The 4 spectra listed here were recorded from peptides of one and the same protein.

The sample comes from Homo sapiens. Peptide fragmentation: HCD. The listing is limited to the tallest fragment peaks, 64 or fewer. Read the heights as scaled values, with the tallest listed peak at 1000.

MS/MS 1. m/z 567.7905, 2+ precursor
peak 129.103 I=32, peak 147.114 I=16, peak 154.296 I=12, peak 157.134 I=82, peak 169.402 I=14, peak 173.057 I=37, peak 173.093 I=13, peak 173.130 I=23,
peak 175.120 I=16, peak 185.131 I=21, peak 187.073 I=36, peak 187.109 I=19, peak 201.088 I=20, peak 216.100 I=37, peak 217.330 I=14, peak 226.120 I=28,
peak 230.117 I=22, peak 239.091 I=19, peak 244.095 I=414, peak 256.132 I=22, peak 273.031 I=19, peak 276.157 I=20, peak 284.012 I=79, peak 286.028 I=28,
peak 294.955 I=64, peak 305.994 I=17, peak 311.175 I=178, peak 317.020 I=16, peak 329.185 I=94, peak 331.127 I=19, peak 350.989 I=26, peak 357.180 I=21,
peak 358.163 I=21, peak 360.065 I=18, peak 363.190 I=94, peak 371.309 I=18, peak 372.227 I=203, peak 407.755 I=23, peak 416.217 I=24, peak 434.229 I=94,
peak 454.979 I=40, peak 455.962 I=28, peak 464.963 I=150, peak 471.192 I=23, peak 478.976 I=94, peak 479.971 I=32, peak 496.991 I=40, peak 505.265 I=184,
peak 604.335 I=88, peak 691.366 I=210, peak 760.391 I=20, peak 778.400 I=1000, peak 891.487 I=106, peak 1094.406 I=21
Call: GDAISSVAASEK [0.99]
Marked peaks: y8 778.400, b3 244.095, y7 691.366, y5 505.265, y9 891.487, y4 434.229, a4 329.185, y3 363.190, y6 604.335, int AI-CO 157.134, a3 216.100, b2 173.057, int DA 187.073, y1-H2O 129.103, y4-H2O 416.217, int AAS 230.117, b4 357.180, int AI 185.131, y8-H2O 760.391, y2 276.157, int SV 187.109, y1 147.114

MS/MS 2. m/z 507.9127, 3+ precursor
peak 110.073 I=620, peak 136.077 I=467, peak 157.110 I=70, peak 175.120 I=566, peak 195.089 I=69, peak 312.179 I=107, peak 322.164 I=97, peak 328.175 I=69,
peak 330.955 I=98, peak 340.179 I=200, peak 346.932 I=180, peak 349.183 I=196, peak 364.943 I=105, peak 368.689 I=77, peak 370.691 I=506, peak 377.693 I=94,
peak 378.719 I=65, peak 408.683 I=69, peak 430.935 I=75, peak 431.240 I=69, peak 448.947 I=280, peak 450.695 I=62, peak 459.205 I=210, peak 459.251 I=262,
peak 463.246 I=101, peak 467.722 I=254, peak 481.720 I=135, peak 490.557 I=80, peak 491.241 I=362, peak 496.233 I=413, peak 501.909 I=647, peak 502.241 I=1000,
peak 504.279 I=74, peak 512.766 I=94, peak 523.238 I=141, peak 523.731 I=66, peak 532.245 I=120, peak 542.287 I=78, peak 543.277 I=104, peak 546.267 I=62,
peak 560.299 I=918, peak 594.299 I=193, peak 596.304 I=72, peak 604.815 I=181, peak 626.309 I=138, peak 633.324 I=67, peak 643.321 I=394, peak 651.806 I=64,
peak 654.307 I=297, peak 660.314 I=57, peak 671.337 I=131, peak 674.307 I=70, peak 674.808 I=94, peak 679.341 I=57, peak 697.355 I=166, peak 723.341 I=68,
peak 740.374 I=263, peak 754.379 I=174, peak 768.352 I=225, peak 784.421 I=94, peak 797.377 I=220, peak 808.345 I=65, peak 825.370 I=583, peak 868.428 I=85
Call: RNGYYNGHTFHR [0.99]
Marked peaks: precursor-NH3+++ 502.241, y4 560.299, precursor-H2O+++ 501.909, imm(H) 110.073, b7 825.370, y1 175.120, imm(Y) 136.077, b4 491.241, b5 654.307, y3 459.251, b6 768.352, a7 797.377, y5-H2O++ 340.179, y5++ 349.183, y6 754.379, y5 697.355, b9-H2O++ 523.238, a5 626.309, b8++ 481.720, b9++ 532.245, y2 312.179, y4-NH3 543.277, a4 463.246, y6++ 377.693, y11-NH3++ 674.808, y7 868.428, y4-H2O 542.287, y6-H2O++ 368.689, b11++ 674.307, y1-H2O 157.110, b3 328.175, int GH 195.089, b9-NH3++ 523.731, b7-NH3 808.345, y5-H2O 679.341

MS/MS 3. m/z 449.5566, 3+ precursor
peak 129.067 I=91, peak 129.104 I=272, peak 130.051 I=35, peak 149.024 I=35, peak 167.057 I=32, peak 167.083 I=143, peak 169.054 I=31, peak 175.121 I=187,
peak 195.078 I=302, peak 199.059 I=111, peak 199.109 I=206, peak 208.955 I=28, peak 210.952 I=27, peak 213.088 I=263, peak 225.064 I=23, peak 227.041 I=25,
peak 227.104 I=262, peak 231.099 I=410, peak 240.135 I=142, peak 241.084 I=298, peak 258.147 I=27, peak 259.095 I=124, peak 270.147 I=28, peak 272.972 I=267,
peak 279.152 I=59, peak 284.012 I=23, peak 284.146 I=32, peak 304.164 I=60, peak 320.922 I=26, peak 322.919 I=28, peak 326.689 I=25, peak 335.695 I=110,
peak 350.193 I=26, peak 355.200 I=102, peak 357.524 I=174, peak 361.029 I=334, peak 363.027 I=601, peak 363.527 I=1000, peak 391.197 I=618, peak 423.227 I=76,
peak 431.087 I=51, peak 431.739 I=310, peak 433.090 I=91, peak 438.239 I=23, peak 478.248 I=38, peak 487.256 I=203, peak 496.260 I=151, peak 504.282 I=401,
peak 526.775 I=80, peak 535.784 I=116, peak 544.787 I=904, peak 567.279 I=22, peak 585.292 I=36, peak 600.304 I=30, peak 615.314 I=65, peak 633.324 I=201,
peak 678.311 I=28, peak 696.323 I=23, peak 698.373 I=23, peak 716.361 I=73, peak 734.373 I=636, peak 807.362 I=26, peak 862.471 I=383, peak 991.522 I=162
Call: EEPEKTELSER [0.99]
Marked peaks: y9+++ 363.527, y9++ 544.787, y6 734.373, y3 391.197, a2 231.099, y4 504.282, y7 862.471, y7++ 431.739, b2-H2O 241.084, int EP 227.104, int EP-CO 199.109, y4-NH3 487.256, y5 633.324, y1 175.121, y8 991.522, y8++ 496.260, int EK-H2O 240.135, b2 259.095, y9-H2O++ 535.784, int PEK 355.200, y7-NH3++ 423.227, y6-H2O 716.361, y5-H2O 615.314, y2 304.164, int PEKTE 585.292, y10-H2O++ 600.304, int EK 258.147, b6-H2O 696.323

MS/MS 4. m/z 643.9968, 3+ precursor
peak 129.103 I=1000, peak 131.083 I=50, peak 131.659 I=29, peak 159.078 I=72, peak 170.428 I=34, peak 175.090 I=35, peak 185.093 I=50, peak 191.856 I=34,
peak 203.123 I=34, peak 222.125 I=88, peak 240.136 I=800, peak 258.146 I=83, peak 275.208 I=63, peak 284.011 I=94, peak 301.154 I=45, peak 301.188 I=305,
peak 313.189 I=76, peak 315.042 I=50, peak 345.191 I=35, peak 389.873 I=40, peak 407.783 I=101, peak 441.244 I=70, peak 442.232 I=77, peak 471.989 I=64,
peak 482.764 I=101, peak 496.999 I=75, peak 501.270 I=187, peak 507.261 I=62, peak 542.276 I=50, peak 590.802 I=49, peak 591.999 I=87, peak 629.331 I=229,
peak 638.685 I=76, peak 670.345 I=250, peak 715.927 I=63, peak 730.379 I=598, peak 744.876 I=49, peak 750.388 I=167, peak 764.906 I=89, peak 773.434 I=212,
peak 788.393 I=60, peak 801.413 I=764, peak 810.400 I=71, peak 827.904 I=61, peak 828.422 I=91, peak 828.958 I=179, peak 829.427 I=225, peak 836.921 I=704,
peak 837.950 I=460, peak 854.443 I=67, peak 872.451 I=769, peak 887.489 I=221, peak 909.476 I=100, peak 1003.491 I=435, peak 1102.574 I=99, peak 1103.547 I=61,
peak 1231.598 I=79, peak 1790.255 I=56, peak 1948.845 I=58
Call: EKPSKEEVMAATQAEGPK [0.99]
Marked peaks: y1-H2O 129.103, b2-H2O 240.136, y9 872.451, y8 801.413, y16++ 836.921, y7 730.379, y10 1003.491, y3 301.188, int PSKEEV 670.345, y6 629.331, y5 501.270, b8-H2O 909.476, y11 1102.574, b7 828.422, b2 258.146, y12 1231.598, b4 442.232, int KPS 313.189, b7-H2O 810.400, y9-H2O 854.443, y16-H2O++ 827.904, y15++ 788.393, int PS 185.093, y14++ 744.876, int ATQ 301.154

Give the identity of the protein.
Peptidylprolyl isomerase domain and WD repeat-containing protein 1 (PPWD1, Q96BP3).

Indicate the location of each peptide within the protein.
EEPEKTELSER (20-30), GDAISSVAASEK (187-198), EKPSKEEVMAATQAEGPK (471-488), RNGYYNGHTFHR (524-535).

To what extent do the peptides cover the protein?
Of the 646 residues in the protein, the peptides cover 53, or 8%.